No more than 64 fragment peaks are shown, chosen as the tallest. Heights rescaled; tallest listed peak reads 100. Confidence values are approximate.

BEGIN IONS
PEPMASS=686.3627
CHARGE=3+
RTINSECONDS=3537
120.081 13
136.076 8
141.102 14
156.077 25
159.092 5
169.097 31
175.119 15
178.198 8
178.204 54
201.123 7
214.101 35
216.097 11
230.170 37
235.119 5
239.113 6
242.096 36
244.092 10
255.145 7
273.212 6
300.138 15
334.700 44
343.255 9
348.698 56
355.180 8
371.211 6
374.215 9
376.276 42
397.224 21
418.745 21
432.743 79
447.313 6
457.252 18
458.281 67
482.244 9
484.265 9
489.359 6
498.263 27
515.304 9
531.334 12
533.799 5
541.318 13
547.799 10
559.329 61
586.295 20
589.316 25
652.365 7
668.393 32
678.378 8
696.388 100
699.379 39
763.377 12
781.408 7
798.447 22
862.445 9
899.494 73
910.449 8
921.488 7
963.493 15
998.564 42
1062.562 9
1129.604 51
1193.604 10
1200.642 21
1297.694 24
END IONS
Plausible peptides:
1. (tmt)-LDTHPAMVTVLEM(ox)GAAR - confident
Elemental formula: C85[13C]4H150N23[15N]O27S2
Monoisotopic mass: 2056.0648 Da
Precursor mass error: +0.7 ppm
Explained intensity: 71%
Protein's organism: Mus musculus
Measured neutral mass: 2056.066 Da
What each peak is: 141.10: internal PA-CO, 169.10: internal PA, 175.12: y1, 201.12: internal VT, 230.17: intact tag, 235.12: internal HP, 239.11: internal TH, 300.14: internal PAM, 343.26: b1, 348.70: b4++, 374.22: y4, 397.22: b5++, 432.74: b6++, 457.25: y5-CH4SO, 458.28: b2, 498.26: b7++, 531.33: a3, 541.32: b3-H2O, 547.80: b8++, 559.33: b3, 586.30: y6-CH4SO, 589.32: b9-H2O++, 668.39: a4, 678.38: b4-H2O, 696.39: b4, 699.38: y7-CH4SO, 763.38: y7, 798.45: y8-CH4SO, 862.45: y8, 899.49: y9-CH4SO, 963.49: y9, 998.56: y10-CH4SO, 1062.56: y10, 1129.60: y11-CH4SO, 1193.60: y11, 1200.64: y12-CH4SO, 1297.69: y13-CH4SO

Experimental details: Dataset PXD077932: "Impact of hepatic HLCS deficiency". Sample: Mus musculus. Sample details: run type: fraction series; material: liver; genotype: Hlcs floxed; time: 24 h fasted; tmt mix: eGFP-injected control and iCre-injected Hlcs liver knockout; fraction: 4. Protease: trypsin. Fragmentation by HCD; spectra measured on Orbitrap Fusion Lumos.